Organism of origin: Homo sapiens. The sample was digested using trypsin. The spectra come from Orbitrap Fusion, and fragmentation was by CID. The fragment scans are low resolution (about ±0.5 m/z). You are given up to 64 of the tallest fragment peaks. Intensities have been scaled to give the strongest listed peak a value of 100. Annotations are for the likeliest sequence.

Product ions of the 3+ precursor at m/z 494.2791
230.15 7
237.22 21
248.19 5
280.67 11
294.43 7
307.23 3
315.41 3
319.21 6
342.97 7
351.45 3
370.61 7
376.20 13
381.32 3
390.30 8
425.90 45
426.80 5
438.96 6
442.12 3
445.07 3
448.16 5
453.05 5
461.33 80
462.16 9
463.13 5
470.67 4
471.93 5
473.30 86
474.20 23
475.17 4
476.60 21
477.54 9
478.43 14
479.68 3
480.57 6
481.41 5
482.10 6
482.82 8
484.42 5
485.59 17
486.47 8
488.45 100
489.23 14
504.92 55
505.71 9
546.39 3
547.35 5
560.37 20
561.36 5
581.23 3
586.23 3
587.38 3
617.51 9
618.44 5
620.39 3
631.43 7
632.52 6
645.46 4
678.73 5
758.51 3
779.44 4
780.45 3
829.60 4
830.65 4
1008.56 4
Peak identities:
y1 +K(+229.16)	376.20
y2 +P	473.30
y2(2+)	237.22
y3 +S	560.37
y3(2+)	280.67
y4 +A	631.43
b5	779.44
b6(2+) +A	425.90
b8 +AS	1008.56
b8(2+)	504.92
prec-18(3+)	488.45
y2+i	474.20
Sequence: (+229.16)-SPFSMAASPK(+229.16) - confident
Matched intensity: 50%
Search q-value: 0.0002
Protein: Ubinuclein-2 (UBN2, Q6ZU65)
Observed mass: 1479.815 Da